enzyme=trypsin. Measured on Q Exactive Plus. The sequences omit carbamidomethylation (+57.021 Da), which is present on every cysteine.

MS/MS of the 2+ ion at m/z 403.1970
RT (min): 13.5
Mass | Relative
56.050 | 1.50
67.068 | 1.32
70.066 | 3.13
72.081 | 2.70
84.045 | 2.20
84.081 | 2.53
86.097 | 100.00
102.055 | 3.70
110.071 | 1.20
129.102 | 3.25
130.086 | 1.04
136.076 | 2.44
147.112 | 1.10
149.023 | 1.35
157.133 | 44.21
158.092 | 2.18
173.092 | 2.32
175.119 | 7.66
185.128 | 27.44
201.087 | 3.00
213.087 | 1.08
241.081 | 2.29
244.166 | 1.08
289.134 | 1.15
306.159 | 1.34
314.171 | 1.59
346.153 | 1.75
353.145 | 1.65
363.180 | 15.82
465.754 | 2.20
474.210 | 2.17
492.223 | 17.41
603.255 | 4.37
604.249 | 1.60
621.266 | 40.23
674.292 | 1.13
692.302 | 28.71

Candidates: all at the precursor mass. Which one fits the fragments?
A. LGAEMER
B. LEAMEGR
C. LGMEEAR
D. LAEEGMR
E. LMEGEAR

Candidate D. The counts of b and y ions that match are 2 for A, 4 for B, 2 for C, 8 for D and 2 for E.

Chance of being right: 99%
Explained peaks: 84.045 (imm E-H2O) | 86.097 (imm L/I) | 102.055 (imm E) | 157.133 (a_2) | 158.092 (y_1-NH3) | 173.092 (internal AE-CO) | 175.119 (y_1) | 185.128 (b_2) | 201.087 (internal AE) | 289.134 (y_2-NH3) | 306.159 (y_2) | 314.171 (b_3) | 346.153 (y_3-NH3) | 363.180 (y_3) | 474.210 (y_4-H2O) | 492.223 (y_4) | 603.255 (y_5-H2O) | 621.266 (y_5) | 674.292 (y_6-H2O) | 692.302 (y_6)